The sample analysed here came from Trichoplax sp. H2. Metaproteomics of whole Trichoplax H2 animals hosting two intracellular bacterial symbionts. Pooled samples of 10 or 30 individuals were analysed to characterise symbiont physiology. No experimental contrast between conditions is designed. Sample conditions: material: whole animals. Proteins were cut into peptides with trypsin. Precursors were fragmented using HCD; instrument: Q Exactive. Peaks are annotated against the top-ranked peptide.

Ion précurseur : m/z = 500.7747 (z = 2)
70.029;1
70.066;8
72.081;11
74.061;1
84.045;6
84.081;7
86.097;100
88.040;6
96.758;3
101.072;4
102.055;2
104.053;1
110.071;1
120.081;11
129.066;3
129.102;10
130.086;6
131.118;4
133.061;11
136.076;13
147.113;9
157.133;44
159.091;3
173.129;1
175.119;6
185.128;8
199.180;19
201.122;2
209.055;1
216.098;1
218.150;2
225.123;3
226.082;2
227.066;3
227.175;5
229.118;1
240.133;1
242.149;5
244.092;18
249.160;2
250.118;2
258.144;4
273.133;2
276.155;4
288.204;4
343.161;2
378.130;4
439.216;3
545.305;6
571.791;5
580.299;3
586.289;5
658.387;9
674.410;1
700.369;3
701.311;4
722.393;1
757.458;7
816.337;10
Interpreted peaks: {"imm(V)": 72.081, "imm(E-H2O)": 84.045, "imm(L/I)": 86.097, "a1": 88.040, "imm(Q)": 101.072, "imm(E)": 102.055, "y1": 175.119, "a2": 216.098, "b2-H2O": 226.082, "b2-NH3": 227.066, "internal LQ": 242.149, "b2": 244.092, "y2": 288.204, "b3": 343.161, "b4-NH3": 439.216, "y4": 545.305, "y5": 658.387, "y6": 757.458}
Best hit: DQVLQELR
Assignment confidence: 99%
Alternative assignments: n/a
Molecular formula: C42H73N13O15
Theoretical neutral mass: 999.5349 Da
Mass error: -0.1 ppm
Bonds covered: 5 of 7
Protein: Mitochondrial import inner membrane translocase subunit (TRIADDRAFT_25370, B3RYB3)
Precursor neutral mass: 999.535 Da
Stretches of unproven order: D1-Q2, Q5-E6